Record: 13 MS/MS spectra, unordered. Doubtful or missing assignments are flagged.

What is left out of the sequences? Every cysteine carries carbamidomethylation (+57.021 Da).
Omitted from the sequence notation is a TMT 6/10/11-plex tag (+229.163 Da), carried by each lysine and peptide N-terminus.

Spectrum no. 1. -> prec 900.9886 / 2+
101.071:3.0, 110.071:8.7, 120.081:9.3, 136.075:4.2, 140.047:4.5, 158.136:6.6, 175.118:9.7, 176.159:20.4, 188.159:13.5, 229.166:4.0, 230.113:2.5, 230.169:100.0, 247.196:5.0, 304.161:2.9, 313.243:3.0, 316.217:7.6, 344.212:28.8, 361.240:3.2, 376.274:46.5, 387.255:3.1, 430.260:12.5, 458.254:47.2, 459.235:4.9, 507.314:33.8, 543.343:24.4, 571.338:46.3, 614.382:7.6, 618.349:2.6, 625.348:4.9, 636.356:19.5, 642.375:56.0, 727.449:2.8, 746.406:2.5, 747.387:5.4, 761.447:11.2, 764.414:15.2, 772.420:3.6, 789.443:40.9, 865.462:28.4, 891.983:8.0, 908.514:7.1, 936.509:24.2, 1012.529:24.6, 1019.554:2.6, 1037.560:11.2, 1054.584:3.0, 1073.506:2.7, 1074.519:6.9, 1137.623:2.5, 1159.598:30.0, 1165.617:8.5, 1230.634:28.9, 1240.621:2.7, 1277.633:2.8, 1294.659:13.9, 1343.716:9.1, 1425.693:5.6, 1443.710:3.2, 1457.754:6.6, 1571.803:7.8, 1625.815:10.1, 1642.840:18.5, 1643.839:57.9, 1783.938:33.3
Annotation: Q immonium (101.07), F immonium (120.08), internal TQ (230.11), tag ion (230.17), a1 (316.22), b1 (344.21), y1 (376.27), a2 (430.26), b2 (458.25), y2 (507.31), a3 (543.34), b3 (571.34), a4 (614.38), y3-H2O (618.35), b4-NH3 (625.35), y3 (636.36), b4 (642.38), y4-H2O (746.41), y4-NH3 (747.39), a5 (761.45), y4 (764.41), b5-NH3 (772.42), b5 (789.44), y5 (865.46), precursor-H2O 2+ (891.98), a6 (908.51), b6 (936.51), y6 (1012.53), b7-H2O (1019.55), b7 (1037.56), a8 (1137.62), y7 (1159.60), b8 (1165.62), y8 (1230.63), b9-NH3 (1277.63), b9 (1294.66), y9 (1343.72), b10 (1425.69), y10 (1457.75)
Match: NNLAFFTQEMK 0.99
Modifications: only the fixed ones | Precursor error: -1.1 ppm | Matched intensity: 75% | Bonds covered: 10 of 10 | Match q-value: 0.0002

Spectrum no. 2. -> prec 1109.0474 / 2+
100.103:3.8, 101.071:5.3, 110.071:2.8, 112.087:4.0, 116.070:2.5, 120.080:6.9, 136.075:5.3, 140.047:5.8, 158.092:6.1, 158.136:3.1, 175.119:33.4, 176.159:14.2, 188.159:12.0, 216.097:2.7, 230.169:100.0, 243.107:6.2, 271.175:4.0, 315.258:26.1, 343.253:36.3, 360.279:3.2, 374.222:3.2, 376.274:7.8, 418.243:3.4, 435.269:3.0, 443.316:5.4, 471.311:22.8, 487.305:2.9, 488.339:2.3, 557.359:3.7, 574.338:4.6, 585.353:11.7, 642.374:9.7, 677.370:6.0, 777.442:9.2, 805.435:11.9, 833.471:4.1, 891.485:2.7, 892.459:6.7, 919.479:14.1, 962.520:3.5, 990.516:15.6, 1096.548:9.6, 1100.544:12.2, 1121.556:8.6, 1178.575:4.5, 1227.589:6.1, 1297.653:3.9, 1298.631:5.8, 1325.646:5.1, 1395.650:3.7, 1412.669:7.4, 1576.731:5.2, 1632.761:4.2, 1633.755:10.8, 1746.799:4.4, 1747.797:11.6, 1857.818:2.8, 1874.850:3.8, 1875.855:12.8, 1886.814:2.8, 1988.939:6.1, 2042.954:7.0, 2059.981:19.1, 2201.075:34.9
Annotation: Q immonium (101.07), R-NH3 immonium (112.09), F immonium (120.08), Y immonium (136.08), y1-NH3 (158.09), y1 (175.12), internal SQ (216.10), tag ion (230.17), internal QN (243.11), y2-NH3 (271.18), a1 (315.26), b1 (343.25), y3-NH3 (418.24), y3 (435.27), a2 (443.32), b2 (471.31), a3 (557.36), b3 (585.35), b4 (642.37), y6 (677.37), a5 (777.44), b5 (805.44), a6 (891.49), y8 (892.46), b6 (919.48), a7 (962.52), b7 (990.52), y10 (1096.55), precursor-NH3 2+ (1100.54), b8 (1121.56), b9 (1178.58), y11 (1227.59), a10 (1297.65), y12 (1298.63), b10 (1325.65), b11-NH3 (1395.65), b11 (1412.67), y15 (1632.76), y16 (1746.80), y17-NH3 (1857.82), y17 (1874.85)
Match: LQNGYNAMGFSQGGQFLR 0.90
Modifications: only the fixed ones | Precursor error: -8.9 ppm | Matched intensity: 71% | Bonds covered: 14 of 17 | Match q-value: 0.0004

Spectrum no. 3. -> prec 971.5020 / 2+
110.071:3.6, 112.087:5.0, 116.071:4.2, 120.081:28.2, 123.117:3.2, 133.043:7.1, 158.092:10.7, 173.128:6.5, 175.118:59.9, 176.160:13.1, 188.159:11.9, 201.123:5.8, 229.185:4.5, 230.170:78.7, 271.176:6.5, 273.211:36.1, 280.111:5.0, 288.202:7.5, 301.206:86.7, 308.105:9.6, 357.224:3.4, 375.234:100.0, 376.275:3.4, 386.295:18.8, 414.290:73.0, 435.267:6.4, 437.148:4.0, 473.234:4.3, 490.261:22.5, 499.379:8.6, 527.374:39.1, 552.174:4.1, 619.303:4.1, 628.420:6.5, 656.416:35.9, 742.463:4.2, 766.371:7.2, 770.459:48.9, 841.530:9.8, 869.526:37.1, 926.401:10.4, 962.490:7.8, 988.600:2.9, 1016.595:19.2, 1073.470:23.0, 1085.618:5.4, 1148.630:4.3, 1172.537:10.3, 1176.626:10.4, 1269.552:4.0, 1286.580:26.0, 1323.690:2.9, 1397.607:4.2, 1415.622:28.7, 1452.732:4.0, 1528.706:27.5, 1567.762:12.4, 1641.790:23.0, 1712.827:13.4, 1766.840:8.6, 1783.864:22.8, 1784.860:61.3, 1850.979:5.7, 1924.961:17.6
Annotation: R-NH3 immonium (112.09), F immonium (120.08), C(cam) immonium (133.04), y1-NH3 (158.09), internal SL-CO (173.13), y1 (175.12), internal SL (201.12), tag ion (230.17), y2-NH3 (271.18), a1 (273.21), internal FC-CO (280.11), y2 (288.20), b1 (301.21), internal FC (308.11), y3-H2O (357.22), y3 (375.23), a2 (386.30), b2 (414.29), internal CFE (437.15), y4-NH3 (473.23), y4 (490.26), a3 (499.38), b3 (527.37), internal CFED (552.17), y5 (619.30), a4 (628.42), b4 (656.42), a5 (742.46), y6 (766.37), b5 (770.46), a6 (841.53), b6 (869.53), y7 (926.40), precursor-H2O 2+ (962.49), a7 (988.60), b7 (1016.60), y8 (1073.47), a8 (1148.63), y9 (1172.54), b8 (1176.63), y10-NH3 (1269.55), y10 (1286.58), b9 (1323.69), y11-H2O (1397.61), y11 (1415.62), b10 (1452.73), y12 (1528.71), b11 (1567.76), y13 (1641.79)
Match: ALLENVFCFEDSLR 0.99
Modifications: only the fixed ones | Precursor error: +1.3 ppm | Matched intensity: 84% | Bonds covered: 13 of 13 | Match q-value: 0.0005

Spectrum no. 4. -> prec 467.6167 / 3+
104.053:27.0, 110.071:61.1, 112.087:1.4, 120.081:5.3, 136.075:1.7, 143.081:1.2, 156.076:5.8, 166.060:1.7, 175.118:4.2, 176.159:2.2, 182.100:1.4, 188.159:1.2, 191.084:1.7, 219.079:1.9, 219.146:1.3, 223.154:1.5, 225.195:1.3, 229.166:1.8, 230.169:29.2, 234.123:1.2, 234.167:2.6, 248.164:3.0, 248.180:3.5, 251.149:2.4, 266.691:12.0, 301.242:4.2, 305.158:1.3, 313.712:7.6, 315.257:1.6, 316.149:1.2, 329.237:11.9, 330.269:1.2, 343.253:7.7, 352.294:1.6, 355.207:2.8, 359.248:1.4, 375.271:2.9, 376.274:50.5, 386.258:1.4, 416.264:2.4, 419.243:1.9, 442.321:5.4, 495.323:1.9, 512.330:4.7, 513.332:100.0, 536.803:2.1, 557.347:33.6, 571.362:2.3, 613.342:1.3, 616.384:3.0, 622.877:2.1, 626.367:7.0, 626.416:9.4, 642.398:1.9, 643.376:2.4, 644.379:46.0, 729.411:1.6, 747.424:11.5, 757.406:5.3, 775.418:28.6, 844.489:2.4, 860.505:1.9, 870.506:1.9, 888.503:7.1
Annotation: M immonium (104.05), H immonium (110.07), internal SM-CO (191.08), internal SM (219.08), internal LH-CO (223.15), tag ion (230.17), internal LH (251.15), a1 (301.24), y3 2+ (313.71), internal IDS (316.15), b1 (329.24), y1-NH3 (359.25), y1 (376.27), b2 (442.32), y2-H2O (495.32), y2 (513.33), y7 2+ (536.80), b3 (557.35), a4 (616.38), b4-H2O (626.37), y3 (626.42), b4 (644.38), a5 (747.42), b5-H2O (757.41), b5 (775.42), y5 (844.49), a6 (860.51), b6 (888.50)
Match: VIDSMLHK 0.99
Modifications: only the fixed ones | Precursor error: +1.4 ppm | Matched intensity: 83% | Bonds covered: 7 of 7 | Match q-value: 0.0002

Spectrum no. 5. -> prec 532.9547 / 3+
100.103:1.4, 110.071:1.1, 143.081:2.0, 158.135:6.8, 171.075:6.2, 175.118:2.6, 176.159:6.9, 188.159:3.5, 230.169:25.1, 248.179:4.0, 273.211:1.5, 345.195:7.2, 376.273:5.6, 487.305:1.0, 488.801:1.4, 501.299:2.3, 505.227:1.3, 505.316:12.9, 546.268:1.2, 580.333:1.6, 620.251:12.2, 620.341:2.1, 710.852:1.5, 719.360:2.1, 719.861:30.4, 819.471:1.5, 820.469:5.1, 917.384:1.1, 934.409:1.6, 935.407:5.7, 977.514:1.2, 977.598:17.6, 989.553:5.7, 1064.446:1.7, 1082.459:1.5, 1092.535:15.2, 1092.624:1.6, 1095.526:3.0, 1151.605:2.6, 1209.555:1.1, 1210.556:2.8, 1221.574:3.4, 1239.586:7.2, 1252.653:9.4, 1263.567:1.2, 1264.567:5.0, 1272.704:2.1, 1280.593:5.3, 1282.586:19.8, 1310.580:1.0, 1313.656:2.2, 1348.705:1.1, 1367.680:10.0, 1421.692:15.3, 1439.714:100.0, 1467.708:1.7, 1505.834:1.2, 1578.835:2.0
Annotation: tag ion (230.17), b1 (345.20), y1 (376.27), y2-H2O (487.31), b2 (505.23), y2 (505.32), b3 (620.25), y3 (620.34), b4 (977.51), y4 (977.60), b5 (1092.54), y5 (1092.62), b6 (1221.57), y6 (1252.65)
Match: DCDKDEK 0.99
Modifications: only the fixed ones | Precursor error: -0.7 ppm | Matched intensity: 29% | Bonds covered: 6 of 6 | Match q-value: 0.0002

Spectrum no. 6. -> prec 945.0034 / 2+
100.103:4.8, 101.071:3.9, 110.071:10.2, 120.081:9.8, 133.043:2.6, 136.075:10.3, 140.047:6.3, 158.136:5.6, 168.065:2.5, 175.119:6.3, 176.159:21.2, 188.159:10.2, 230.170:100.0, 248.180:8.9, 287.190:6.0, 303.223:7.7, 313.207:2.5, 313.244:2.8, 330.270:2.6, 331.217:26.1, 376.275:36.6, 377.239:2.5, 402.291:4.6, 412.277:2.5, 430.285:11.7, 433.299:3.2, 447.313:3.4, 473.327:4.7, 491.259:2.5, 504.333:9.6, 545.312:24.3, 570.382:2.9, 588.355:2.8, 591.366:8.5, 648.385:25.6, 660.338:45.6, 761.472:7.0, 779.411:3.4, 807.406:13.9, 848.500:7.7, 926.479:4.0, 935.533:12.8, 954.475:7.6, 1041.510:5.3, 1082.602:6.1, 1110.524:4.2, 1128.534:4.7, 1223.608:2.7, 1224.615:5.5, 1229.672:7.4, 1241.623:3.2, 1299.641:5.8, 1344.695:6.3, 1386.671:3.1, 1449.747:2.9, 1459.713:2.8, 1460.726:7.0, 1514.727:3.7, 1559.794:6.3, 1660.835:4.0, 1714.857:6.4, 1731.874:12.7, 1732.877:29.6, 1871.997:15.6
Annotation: Q immonium (101.07), F immonium (120.08), tag ion (230.17), a1 (303.22), b1 (331.22), y1 (376.28), a2 (402.29), b2-H2O (412.28), b2 (430.29), y2 (504.33), b3 (545.31), y3 (591.37), y4 (648.39), b4 (660.34), y5 (761.47), a5 (779.41), b5 (807.41), y6 (848.50), a6 (926.48), y7 (935.53), b6 (954.48), b7 (1041.51), y8 (1082.60), b8-H2O (1110.52), b8 (1128.53), b9-H2O (1223.61), y9 (1229.67), b9 (1241.62), y10 (1344.70), y11 (1459.71)
Match: TVDDFFSSIGSQK 0.99
Modifications: only the fixed ones | Precursor error: -3.2 ppm | Matched intensity: 65% | Bonds covered: 12 of 12 | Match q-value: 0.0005

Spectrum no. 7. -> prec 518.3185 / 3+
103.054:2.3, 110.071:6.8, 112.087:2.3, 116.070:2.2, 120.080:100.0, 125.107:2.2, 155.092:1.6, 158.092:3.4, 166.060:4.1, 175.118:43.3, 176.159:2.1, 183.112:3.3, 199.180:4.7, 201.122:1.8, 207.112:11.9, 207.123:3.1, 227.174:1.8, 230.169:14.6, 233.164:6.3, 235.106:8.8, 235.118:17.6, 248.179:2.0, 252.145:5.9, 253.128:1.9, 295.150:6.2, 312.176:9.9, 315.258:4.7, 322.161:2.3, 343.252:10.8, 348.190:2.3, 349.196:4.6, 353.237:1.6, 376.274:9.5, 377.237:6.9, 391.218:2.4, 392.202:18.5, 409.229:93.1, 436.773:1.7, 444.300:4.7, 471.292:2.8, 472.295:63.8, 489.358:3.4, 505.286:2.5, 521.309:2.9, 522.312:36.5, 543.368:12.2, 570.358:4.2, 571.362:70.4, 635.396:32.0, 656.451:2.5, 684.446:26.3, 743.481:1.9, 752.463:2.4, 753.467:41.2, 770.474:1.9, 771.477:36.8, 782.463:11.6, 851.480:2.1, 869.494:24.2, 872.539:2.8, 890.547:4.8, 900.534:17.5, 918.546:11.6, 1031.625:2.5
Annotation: H immonium (110.07), R-NH3 immonium (112.09), F immonium (120.08), y1-NH3 (158.09), y1 (175.12), internal IS-H2O (183.11), internal IL-CO (199.18), internal IS (201.12), internal SF-CO (207.11), internal PH-CO (207.12), internal IL (227.17), tag ion (230.17), internal SF (235.11), internal PH (235.12), y2-NH3 (295.15), y2 (312.18), a1 (315.26), b1 (343.25), internal ISF (348.19), y3-H2O (391.22), y3-NH3 (392.20), y3 (409.23), a2 (444.30), internal FILP (471.29), b2 (472.30), y4-NH3 (505.29), y4 (522.31), a3 (543.37), b3 (571.36), y5 (635.40), a4 (656.45), b4 (684.45), a5 (743.48), b5-H2O (753.47), b5 (771.48), y6 (782.46), y7-H2O (851.48), y7 (869.49), a6 (890.55), b6-H2O (900.53), b6 (918.55), b7 (1031.63)
Match: LEVISFILPHR 0.99
Modifications: only the fixed ones | Precursor error: -0.2 ppm | Matched intensity: 91% | Bonds covered: 10 of 10 | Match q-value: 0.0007

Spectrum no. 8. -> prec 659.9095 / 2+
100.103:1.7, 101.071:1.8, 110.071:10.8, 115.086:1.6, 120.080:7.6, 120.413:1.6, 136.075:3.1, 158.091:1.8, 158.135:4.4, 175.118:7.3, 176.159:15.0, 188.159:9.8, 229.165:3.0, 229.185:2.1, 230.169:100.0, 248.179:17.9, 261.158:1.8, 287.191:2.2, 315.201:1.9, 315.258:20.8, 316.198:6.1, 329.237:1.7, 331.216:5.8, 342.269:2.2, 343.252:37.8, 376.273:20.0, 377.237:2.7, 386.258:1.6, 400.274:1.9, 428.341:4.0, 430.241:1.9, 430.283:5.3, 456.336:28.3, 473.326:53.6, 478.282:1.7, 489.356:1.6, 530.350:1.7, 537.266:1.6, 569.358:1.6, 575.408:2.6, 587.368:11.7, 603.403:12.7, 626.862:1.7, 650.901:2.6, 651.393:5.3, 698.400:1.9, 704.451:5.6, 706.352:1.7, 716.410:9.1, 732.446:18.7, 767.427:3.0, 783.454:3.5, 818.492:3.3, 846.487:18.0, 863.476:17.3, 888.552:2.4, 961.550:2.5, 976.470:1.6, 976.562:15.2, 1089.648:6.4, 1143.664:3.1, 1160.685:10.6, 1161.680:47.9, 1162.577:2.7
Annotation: F immonium (120.08), tag ion (230.17), internal LF (261.16), a1 (315.26), b1 (343.25), y1 (376.27), a2 (428.34), b2 (456.34), y2 (473.33), y3-H2O (569.36), a3 (575.41), y3 (587.37), b3 (603.40), precursor-H2O 2+ (650.90), precursor-NH3 2+ (651.39), y4-H2O (698.40), a4 (704.45), y4 (716.41), b4 (732.45), a5 (818.49), b5 (846.49), y5 (863.48), y6 (976.56)
Match: LLFENPK 0.50 or LFLENPK 0.20

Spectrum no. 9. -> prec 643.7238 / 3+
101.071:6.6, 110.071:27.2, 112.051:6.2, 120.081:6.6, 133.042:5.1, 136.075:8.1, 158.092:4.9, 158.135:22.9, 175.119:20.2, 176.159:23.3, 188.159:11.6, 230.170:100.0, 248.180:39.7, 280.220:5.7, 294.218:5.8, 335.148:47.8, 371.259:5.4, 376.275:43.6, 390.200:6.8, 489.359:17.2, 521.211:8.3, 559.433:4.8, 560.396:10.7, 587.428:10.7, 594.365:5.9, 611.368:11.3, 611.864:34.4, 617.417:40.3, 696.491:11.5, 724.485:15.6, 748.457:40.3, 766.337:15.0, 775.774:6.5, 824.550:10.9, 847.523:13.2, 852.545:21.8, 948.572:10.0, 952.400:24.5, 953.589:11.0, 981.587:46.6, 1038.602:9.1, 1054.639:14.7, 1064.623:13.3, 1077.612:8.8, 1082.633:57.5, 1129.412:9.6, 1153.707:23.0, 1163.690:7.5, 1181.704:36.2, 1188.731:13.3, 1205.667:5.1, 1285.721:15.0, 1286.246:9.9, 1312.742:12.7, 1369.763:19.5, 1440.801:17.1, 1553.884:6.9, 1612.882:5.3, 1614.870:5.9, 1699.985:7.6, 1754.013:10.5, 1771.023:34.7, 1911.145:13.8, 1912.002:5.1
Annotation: Q immonium (101.07), H immonium (110.07), tag ion (230.17), b1 2+ (294.22), y1 (376.28), y2 (489.36), a1 (559.43), y3 (560.40), b1 (587.43), y4 (617.42), a2 (696.49), b2 (724.49), y5 (748.46), a3 (824.55), y6 (847.52), b3 (852.55), y7 (948.57), a4 (953.59), b4 (981.59), a5 (1054.64), b5-H2O (1064.62), y8 (1077.61), b5 (1082.63), a6 (1153.71), b6-H2O (1163.69), b6 (1181.70), y9 (1205.67), b7 (1312.74), b8 (1369.76), b9 (1440.80), b10 (1553.88)
Match: KHQETVMGALK 0.99
Modifications: only the fixed ones | Precursor error: +0.5 ppm | Matched intensity: 59% | Bonds covered: 10 of 10 | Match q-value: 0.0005

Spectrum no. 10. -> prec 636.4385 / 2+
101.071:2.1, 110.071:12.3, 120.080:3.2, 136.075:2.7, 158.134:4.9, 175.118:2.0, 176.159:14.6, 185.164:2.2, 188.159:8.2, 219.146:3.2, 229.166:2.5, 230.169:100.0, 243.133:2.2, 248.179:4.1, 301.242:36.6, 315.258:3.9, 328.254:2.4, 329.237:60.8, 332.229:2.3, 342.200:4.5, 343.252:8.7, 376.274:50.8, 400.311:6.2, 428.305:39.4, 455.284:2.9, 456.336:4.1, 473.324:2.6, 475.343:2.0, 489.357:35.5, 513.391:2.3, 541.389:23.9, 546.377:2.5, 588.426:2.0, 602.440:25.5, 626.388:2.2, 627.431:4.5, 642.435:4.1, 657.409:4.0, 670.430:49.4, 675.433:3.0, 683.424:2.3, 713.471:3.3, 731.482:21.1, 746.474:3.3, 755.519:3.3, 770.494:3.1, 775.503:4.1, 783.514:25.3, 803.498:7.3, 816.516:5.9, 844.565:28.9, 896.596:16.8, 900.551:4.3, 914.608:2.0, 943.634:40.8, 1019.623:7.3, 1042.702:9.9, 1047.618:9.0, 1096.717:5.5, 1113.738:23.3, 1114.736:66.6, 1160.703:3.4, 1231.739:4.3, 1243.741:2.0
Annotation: tag ion (230.17), internal LE (243.13), a1 (301.24), b1 (329.24), internal VLE (342.20), y1 (376.27), a2 (400.31), b2 (428.31), internal VLEI (455.28), y2 (489.36), a3 (513.39), b3 (541.39), y3 (602.44), precursor-H2O 2+ (627.43), a4 (642.44), b4 (670.43), y4-H2O (713.47), y4 (731.48), a5 (755.52), b5 (783.51), y5 (844.57), b6 (896.60), y6 (943.63)
Match: VVLEILK 0.99
Modifications: only the fixed ones | Precursor error: -0.4 ppm | Matched intensity: 69% | Bonds covered: 6 of 6 | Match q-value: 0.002

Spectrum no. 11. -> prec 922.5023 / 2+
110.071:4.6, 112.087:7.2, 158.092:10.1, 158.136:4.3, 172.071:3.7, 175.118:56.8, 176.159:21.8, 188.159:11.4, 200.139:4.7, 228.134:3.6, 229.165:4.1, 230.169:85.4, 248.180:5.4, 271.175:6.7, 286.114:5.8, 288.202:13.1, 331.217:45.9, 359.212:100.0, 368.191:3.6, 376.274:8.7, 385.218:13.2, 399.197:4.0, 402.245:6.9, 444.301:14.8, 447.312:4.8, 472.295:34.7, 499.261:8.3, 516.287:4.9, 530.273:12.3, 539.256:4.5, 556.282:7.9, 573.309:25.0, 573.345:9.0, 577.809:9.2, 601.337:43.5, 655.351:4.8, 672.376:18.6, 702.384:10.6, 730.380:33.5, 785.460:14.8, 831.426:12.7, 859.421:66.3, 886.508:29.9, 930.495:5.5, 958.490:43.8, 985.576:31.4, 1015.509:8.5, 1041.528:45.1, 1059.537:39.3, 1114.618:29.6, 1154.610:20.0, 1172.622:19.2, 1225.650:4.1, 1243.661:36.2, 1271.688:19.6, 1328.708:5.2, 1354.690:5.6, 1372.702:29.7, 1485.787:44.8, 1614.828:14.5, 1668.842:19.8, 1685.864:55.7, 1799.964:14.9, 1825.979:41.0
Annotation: R-NH3 immonium (112.09), y1-NH3 (158.09), internal GN (172.07), y1 (175.12), internal NL-CO (200.14), internal NL (228.13), tag ion (230.17), y2-NH3 (271.18), internal GNN (286.11), y2 (288.20), a1 (331.22), b1 (359.21), y3-NH3 (385.22), internal GNNL (399.20), y3 (402.25), a2 (444.30), b2 (472.30), y4-NH3 (499.26), y4 (516.29), y5-NH3 (556.28), y5 (573.31), a3 (573.35), b3 (601.34), y6-NH3 (655.35), y6 (672.38), a4 (702.38), b4 (730.38), y7 (785.46), a5 (831.43), b5 (859.42), y8 (886.51), a6 (930.50), b6 (958.49), y9 (985.58), b7-H2O (1041.53), b7 (1059.54), y10 (1114.62), b8-H2O (1154.61), b8 (1172.62), y11-H2O (1225.65), y11 (1243.66), b9 (1271.69), b10 (1328.71), y12-H2O (1354.69), y12 (1372.70), y13 (1485.79)
Match: ELEEEVTLVGNNLR 0.99
Modifications: only the fixed ones | Precursor error: +0.6 ppm | Matched intensity: 81% | Bonds covered: 13 of 13 | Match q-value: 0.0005

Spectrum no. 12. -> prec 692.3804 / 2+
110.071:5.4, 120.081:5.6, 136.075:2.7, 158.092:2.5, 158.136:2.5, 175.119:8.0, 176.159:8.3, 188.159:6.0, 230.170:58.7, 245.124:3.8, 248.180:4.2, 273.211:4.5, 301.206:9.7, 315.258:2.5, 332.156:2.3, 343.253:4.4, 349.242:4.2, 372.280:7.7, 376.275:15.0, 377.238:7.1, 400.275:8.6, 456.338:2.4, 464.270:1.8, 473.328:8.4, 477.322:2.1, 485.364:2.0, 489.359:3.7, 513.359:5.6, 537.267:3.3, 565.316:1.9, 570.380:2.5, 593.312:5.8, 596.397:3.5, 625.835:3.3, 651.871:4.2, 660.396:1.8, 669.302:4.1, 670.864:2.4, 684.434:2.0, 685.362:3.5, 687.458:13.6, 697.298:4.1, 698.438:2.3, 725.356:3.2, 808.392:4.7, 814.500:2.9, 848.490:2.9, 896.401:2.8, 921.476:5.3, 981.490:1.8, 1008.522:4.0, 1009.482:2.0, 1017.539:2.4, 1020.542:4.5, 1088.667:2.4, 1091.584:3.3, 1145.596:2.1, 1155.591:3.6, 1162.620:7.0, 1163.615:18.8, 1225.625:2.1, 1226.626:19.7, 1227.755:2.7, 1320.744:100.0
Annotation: F immonium (120.08), tag ion (230.17), a1 (349.24), y1 (376.28), b1 (377.24), y2 (489.36), b2 (537.27), a3 (669.30), y4 (687.46), b3 (697.30)
Match: FCCPTLK 0.90
Modifications: only the fixed ones | Precursor error: +0.5 ppm | Matched intensity: 26% | Bonds covered: 5 of 6 | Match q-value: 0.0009

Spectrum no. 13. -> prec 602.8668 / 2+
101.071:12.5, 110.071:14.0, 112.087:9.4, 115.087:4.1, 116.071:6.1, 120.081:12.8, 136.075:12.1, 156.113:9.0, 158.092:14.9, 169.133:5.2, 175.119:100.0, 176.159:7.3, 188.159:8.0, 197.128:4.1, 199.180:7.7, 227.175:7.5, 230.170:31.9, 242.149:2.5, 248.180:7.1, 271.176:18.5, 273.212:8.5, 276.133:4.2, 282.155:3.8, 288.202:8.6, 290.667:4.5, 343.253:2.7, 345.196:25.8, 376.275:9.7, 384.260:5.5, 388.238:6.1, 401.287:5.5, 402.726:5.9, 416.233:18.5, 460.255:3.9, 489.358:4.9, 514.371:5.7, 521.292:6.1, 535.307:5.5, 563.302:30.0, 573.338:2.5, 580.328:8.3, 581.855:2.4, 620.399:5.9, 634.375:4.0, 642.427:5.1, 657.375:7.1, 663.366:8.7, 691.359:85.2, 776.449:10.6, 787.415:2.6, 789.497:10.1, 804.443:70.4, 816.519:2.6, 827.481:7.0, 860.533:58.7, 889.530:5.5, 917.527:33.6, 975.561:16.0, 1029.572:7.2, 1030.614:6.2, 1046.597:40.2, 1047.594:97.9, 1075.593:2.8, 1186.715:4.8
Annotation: Q immonium (101.07), R-NH3 immonium (112.09), F immonium (120.08), y1-NH3 (158.09), y1 (175.12), internal LL-CO (199.18), internal LL (227.18), tag ion (230.17), internal QL (242.15), y2-NH3 (271.18), internal FQ (276.13), y2 (288.20), b1 (345.20), y3-NH3 (384.26), a2 (388.24), y3 (401.29), b2 (416.23), internal AFQL (460.26), y4 (514.37), a3 (535.31), b3 (563.30), y5 (642.43), a4 (663.37), b4 (691.36), a5 (776.45), b5-NH3 (787.42), y6 (789.50), b5 (804.44), y7 (860.53), a6 (889.53), b6 (917.53), b7 (1030.61)
Match: DAFQLLLR 0.99
Modifications: only the fixed ones | Precursor error: +1.0 ppm | Matched intensity: 66% | Bonds covered: 7 of 7 | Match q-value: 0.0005

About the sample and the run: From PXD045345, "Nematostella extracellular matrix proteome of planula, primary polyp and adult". Sample species: Nematostella vectensis. Enzymatic digestion was performed using trypsin. Spectra from Q Exactive.